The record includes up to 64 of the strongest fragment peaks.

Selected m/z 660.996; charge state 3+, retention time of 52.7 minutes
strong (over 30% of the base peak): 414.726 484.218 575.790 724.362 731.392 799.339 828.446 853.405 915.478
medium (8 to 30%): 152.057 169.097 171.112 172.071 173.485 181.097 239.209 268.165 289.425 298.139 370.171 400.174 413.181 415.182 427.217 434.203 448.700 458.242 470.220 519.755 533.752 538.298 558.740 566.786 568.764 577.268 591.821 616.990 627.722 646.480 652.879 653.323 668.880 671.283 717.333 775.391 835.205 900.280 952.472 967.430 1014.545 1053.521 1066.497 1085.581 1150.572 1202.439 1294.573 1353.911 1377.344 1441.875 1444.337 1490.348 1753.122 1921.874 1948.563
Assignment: M[Oxidation]KEHEGAPAVSPAELEAAK, high
Chemical formula: C84H137N23O30S | Calculated monoisotopic mass: 1979.9622 Da | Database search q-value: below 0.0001 | Order taken from the database: M1-E5, G6-A7, A13-K19
Fragment annotation: 169.097 internal-AP, 171.112 internal-AV, 268.165 internal-PAV, 298.139 internal-PAE, 400.174 b7(2+), 414.726 y8(2+), 448.700 b8(2+), 458.242 y9(2+), 484.218 b9(2+), 533.752 b10(2+), 577.268 b11(2+), 591.821 y12(2+), 671.283 b5, 731.392 y7, 799.339 b7, 828.446 y8, 915.478 y9, 967.430 b9, 1014.545 y10, 1066.497 b10, 1085.581 y11

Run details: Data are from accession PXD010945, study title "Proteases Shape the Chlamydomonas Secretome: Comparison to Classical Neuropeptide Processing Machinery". Organism: Chlamydomonas reinhardtii. Experimental condition: material: soluble secretome of mating gametes; extract: SDS-PAGE gel slice, tryptic digest. The protease here was trypsin. Instrument used: Orbitrap Fusion.